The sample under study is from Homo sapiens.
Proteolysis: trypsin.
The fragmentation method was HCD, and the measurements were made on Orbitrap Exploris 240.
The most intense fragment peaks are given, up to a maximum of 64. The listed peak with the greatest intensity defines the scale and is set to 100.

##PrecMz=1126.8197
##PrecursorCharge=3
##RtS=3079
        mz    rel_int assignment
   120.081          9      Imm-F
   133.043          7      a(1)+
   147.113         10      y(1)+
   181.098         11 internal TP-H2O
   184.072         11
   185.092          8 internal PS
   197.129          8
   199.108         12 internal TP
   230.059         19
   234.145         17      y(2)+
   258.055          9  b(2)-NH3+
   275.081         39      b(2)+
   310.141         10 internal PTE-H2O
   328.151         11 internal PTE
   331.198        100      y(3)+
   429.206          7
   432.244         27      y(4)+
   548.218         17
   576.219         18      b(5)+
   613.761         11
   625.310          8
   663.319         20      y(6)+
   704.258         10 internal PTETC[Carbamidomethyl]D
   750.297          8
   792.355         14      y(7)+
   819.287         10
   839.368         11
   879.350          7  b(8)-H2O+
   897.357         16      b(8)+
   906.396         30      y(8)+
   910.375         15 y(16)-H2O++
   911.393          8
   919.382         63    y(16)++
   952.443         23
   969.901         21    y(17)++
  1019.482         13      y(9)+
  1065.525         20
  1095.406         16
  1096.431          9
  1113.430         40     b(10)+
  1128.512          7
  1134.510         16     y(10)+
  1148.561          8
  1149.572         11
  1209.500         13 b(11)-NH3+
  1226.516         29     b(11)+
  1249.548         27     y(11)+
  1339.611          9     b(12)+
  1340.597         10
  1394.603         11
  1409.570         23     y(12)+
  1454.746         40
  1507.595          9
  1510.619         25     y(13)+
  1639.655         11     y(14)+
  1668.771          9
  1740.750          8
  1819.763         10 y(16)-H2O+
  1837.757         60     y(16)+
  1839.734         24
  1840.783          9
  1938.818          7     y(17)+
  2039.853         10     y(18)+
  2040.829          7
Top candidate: C[Carbamidomethyl]NPGFSSFSEIITTPTETC[Carbamidomethyl]DDINEC[Carbamidomethyl]ATPSK
Estimated confidence: 99%
Other possibilities: n/a
Elemental formula: C140H216N36O55S3
Mass error: -0.0 ppm
Explained intensity: 70%
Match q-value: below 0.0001
Measured neutral mass: 3377.437 Da
Residues the ladder does not order: C1-N2, P3-F5, S6-F8, S9-E10, P15-T16, C25-A26